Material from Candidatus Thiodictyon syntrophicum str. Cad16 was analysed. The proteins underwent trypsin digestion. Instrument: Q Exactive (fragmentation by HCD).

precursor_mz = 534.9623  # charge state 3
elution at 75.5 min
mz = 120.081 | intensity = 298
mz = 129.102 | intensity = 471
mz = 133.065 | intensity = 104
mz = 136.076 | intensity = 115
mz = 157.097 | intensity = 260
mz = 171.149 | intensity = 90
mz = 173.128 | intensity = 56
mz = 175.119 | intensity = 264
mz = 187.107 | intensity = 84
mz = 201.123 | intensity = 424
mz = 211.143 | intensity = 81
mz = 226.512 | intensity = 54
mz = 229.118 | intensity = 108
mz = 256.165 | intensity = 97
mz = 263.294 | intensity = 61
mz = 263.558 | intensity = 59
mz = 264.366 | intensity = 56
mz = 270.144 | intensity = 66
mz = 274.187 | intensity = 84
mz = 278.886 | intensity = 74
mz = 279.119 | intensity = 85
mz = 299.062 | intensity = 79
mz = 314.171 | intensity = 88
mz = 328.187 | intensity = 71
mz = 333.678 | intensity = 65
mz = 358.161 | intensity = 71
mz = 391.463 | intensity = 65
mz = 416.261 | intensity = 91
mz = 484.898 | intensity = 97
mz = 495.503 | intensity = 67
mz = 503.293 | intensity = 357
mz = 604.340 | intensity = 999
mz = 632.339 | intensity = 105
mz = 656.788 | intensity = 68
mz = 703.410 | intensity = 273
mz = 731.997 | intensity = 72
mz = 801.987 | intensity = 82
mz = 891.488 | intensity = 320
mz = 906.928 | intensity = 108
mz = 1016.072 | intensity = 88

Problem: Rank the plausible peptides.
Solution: GVVVDIESTVTSIQR
Conf.: 99%

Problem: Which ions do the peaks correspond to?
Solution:
604.340: y5
129.102: a2
201.123: internal-TV
503.293: y4
891.488: y8
703.410: y6
175.119: y1
157.097: b2
229.118: internal-DI
256.165: b3
416.261: y3
314.171: internal-VVD
358.161: internal-DIE
328.187: internal-VDI
173.128: internal-TV-28

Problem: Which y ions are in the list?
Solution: y1, y3, y4, y5, y6 and y8.